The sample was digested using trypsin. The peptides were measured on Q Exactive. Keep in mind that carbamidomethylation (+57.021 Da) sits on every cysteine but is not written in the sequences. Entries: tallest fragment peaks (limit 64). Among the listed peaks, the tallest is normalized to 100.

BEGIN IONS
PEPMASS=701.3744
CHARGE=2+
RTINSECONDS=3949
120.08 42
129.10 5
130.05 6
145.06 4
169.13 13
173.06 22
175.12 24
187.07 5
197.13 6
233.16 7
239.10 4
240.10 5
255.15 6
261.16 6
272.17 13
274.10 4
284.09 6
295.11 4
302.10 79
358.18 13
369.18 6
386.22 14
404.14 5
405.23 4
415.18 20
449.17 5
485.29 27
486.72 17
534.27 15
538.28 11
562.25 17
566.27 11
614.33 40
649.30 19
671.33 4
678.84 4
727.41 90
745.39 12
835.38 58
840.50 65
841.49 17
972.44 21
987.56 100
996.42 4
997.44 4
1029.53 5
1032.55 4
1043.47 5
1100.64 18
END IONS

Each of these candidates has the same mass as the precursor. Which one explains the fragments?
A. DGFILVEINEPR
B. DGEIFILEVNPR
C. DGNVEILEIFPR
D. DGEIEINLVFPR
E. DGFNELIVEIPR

It's B: DGEIFILEVNPR.

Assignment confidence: 99%
Identified fragments: y(8) at 987.56; y(6) at 727.41; b(3) at 302.10; y(7) at 840.50; imm. F at 120.08; y(5) at 614.33; y(4) at 485.29; y(1) at 175.12; b(2) at 173.06; b(4) at 415.18; y(9) at 1100.64; b(5) at 562.25; y(3) at 386.22; y(2) at 272.17; internal IF-CO at 233.16; internal IF at 261.16; b(3)-H2O at 284.09; y(2)-NH3 at 255.15; internal GE at 187.07; a(3) at 274.10; a(2) at 145.06